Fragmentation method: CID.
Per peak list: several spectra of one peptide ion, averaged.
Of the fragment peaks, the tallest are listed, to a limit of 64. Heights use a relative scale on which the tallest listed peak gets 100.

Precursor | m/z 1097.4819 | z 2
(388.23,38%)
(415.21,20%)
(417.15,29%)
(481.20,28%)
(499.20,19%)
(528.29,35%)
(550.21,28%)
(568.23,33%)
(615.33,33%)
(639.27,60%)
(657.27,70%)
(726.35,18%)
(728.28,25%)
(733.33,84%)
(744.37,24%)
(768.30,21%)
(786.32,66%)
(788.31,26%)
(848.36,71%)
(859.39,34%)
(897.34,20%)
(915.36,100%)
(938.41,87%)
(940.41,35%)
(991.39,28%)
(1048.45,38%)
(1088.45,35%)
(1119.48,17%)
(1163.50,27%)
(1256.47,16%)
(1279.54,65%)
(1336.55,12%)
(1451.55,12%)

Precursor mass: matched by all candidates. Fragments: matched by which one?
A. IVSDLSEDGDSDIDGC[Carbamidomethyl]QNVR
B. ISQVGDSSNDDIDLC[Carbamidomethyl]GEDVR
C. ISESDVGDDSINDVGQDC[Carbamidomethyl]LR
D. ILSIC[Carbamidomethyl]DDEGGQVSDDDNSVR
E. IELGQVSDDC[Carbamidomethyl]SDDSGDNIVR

A

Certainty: secure, 98%
Peak identities: 388.23 -> y3, 415.21 -> b4, 528.29 -> b5, 615.33 -> b6, 726.35 -> b7-H2O, 733.33 -> y6, 744.37 -> b7, 848.36 -> y7, 859.39 -> b8, 991.39 -> y18++, 1088.45 -> p-H2O++, 1163.50 -> y10